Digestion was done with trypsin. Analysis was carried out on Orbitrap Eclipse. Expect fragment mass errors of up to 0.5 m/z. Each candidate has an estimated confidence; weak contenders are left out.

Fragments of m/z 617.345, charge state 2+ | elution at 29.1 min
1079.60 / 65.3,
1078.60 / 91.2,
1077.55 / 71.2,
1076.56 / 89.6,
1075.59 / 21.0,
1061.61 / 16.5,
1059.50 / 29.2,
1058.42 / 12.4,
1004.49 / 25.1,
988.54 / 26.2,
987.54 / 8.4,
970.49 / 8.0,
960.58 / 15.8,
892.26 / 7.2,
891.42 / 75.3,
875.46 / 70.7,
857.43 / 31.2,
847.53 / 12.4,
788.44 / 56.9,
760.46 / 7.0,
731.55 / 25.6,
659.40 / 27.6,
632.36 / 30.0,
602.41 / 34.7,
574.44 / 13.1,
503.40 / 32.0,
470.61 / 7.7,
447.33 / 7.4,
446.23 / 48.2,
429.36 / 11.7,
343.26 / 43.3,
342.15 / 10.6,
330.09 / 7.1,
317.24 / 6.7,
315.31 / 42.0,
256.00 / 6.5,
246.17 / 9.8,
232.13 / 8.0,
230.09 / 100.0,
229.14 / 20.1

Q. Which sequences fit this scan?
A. [+229.1629]-IC[+57.0215]VGESLAR
ID confidence: 99%

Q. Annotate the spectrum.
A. 229.14 -> y(2)-NH3; 246.17 -> y(2); 315.31 -> a(1); 342.15 -> y(3)-NH3; 343.26 -> b(1); 446.23 -> y(4); 447.33 -> y(4) isotope; 503.40 -> b(2); 574.44 -> a(3); 602.41 -> b(3); 632.36 -> y(6); 659.40 -> b(4); 731.55 -> y(7); 760.46 -> a(5); 788.44 -> b(5); 857.43 -> b(6)-H2O; 875.46 -> b(6); 891.42 -> y(8); 892.26 -> y(8) isotope; 960.58 -> a(7); 970.49 -> b(7)-H2O; 988.54 -> b(7); 1059.50 -> b(8)

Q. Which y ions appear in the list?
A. y2, y4, y6, y7 and y8.

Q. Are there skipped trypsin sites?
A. It has none.